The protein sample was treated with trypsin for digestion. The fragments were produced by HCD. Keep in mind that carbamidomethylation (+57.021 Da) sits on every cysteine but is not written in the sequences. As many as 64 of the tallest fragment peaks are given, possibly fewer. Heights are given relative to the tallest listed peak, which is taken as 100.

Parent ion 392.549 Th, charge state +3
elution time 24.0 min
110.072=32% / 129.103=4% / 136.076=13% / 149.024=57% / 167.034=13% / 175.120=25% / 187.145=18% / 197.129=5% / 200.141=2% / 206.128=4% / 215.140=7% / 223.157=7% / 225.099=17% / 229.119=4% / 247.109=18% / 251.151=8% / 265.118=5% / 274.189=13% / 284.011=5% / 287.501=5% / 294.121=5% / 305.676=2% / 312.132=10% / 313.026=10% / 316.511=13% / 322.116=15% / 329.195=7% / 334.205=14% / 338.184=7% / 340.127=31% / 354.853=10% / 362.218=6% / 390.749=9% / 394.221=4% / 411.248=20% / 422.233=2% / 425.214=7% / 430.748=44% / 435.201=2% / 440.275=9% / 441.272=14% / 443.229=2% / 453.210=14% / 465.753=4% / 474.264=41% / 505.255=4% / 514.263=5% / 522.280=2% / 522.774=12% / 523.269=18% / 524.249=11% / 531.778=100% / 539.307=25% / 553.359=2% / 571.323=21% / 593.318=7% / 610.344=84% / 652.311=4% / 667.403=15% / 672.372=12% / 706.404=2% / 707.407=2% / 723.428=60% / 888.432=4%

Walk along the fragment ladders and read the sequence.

The precursor at m/z 392.549, charge 3+, has a neutral mass of 1174.625 Da.

y-ion ladder, read starting at the C-terminus, from H2O plus a proton (19.018):
y1 175.120: +156.102 = R
y2 274.189: +99.069 = V
y3 411.248: +137.059 = H
y4 539.307: +128.059 = Q
y5 610.344: +71.037 = A
y6 723.428: +113.084 = L/I
Difference between MH+ and the last y ion: 452.20 = a stretch that the mass alone does not identify

b ions read from the N-terminal end; the starting point is a proton (1.007):
b2 229.119: +228.112 = a gap (could be D + L/I, or E + V, or M + P, in either order)
b4 453.210: +224.091 = a gap (could be H + S, in either order)

Sequence with mass gaps: <gap 228.112><gap 224.091>LAQHVR. Any L could be I.

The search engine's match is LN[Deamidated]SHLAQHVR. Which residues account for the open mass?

- LN[Deamidated]: calculated 228.111, observed 228.112
- SH: calculated 224.091, observed 224.091
Whole peptide: calculated 1174.621 Da, measured 1174.625.

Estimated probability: 99%
Ions assigned:
y1	175.120
y2	274.189
y3	411.248
y3++	206.128
y4	539.307
y5	610.344
y5++	305.676
y6	723.428
y6++	362.218
y7++	430.748
y7+++	287.501
y8++	474.264
y8+++	316.511
y9++	531.778
y9+++	354.853
b2	229.119
b4	453.210
y3-NH3	394.221
y4-NH3	522.280
y5-NH3	593.318
y6-NH3	706.404
y7-NH3++	422.233
y8-NH3++	465.753
y9-H2O++	522.774
y9-NH3++	523.269
b4-H2O	435.201
a4	425.214
internal-HL-CO	223.157
internal-SH	225.099
internal-HL	251.151
internal-N[Deamidated]SH-H2O	322.116
internal-SHL	338.184
internal-N[Deamidated]SH	340.127
imm H	110.072